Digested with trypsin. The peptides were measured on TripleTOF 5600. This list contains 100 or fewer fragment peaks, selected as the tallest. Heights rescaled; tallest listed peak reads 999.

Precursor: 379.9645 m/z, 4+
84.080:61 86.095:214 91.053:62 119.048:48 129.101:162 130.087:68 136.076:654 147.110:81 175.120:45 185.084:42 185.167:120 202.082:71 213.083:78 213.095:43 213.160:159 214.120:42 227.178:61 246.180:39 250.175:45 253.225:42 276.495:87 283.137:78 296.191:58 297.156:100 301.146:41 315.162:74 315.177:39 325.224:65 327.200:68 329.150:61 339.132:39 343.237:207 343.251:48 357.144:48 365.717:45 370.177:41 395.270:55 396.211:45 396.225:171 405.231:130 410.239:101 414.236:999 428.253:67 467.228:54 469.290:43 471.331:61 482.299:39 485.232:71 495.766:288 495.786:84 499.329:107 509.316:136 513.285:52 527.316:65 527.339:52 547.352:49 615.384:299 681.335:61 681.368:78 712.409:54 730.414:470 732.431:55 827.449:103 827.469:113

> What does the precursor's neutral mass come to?
Taking the proton mass 1.00728 off the m/z and then multiplying by 4 gives 1515.829 Da.

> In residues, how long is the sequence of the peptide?
14 residues long.

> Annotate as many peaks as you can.
y2	246.18
y3	343.24
y4	471.33
y6	615.38
y7	730.41
y8	827.47
y8^3+	276.50
y9^2+	495.77
b2	213.16
b3	327.20
b4	414.24
b5	527.32
y1-NH3	130.09
y3-H2O	325.22
y7-H2O	712.41
y8-H2O^2+	405.23
b4-H2O	396.23
b5-H2O	509.32
a2	185.17
a5	499.33
internal NS	202.08
internal VN	214.12
internal PDGS	357.14
imm. K-NH3	84.08
imm. L/I	86.10
imm. Y	136.08

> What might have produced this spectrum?
LVNSLYPDGSKPVK
Probability: 99%